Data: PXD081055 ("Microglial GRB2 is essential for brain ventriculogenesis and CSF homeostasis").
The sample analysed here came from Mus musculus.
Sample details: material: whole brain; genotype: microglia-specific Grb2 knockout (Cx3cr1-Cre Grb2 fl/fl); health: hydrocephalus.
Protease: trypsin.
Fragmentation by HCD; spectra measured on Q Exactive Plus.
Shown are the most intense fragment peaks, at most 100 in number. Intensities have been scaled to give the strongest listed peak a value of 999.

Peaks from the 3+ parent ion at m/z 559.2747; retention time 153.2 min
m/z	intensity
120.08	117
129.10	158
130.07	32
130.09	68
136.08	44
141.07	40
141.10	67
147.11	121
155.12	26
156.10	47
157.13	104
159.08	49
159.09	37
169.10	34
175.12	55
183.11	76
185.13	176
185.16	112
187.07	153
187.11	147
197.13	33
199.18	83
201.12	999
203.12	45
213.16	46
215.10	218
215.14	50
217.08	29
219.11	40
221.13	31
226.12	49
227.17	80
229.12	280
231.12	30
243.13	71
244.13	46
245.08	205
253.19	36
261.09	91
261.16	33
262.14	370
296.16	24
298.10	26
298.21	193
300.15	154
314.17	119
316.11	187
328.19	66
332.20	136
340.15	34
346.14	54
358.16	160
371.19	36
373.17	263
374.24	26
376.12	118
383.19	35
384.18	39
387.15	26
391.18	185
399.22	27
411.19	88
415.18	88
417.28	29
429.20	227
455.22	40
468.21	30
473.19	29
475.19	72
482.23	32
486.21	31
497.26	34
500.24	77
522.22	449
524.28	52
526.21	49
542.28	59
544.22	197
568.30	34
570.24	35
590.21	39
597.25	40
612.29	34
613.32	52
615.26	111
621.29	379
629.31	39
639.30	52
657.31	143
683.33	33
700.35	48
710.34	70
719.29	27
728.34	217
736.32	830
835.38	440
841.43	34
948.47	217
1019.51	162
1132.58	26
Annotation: 147.11 y1 +K; 262.14 y2 +D; 391.18 y3 +E; 522.22 y4 +M; 621.29 y5 +V; 736.32 y6 +D; 835.38 y7 +V; 948.47 y8 +L; 1019.51 y9 +A; 1132.58 y10 +L; 229.12 b2 +DL; 300.15 b3 +A; 415.18 b4 +D; 544.22 b5 +E; 657.31 b6 +L; 728.34 b7 +A; 841.43 b8 +L; 129.10 y1-H2O; 130.09 y1-NH3; 244.13 y2-H2O; 373.17 y3-H2O; 719.29 y6-NH3; 526.21 b5-H2O; 639.30 b6-H2O; 710.34 b7-H2O; 201.12 a2; 629.31 a6; 700.35 a7; 157.13 internal LA-CO; 159.08 internal AD-CO; 185.13 internal LA; 185.16 internal LV-CO; 187.07 internal AD; 187.11 internal VD-CO; 203.12 internal VM-CO; 213.16 internal LV; 215.10 internal VD; 217.08 internal DE-CO; 231.12 internal VM; 243.13 internal EL; 245.08 internal DE; 261.09 internal ME; 296.16 internal ELA-H2O; 298.10 internal ADE-H2O; 298.21 internal LAL; 314.17 internal ELA; 316.11 internal ADE; 328.19 internal LVD; 340.15 internal DEL-H2O; 346.14 internal DVM; 358.16 internal DEL; 376.12 internal MED; 399.22 internal ALVD; 429.20 internal LADE; 475.19 internal DVME
What it could be:
1. DLADELALVDVMEDK, firm, 99%
Modified residues: none; Precursor mass error: +0.0 ppm; Bond coverage: 13 of 14; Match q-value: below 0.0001; Source protein: L-lactate dehydrogenase A chain (Ldha, P06151); Protein positions: 43-57; Organism: Mus musculus; Neutral mass: 1674.802 Da; Order not fixed by the main ion series: D1-L2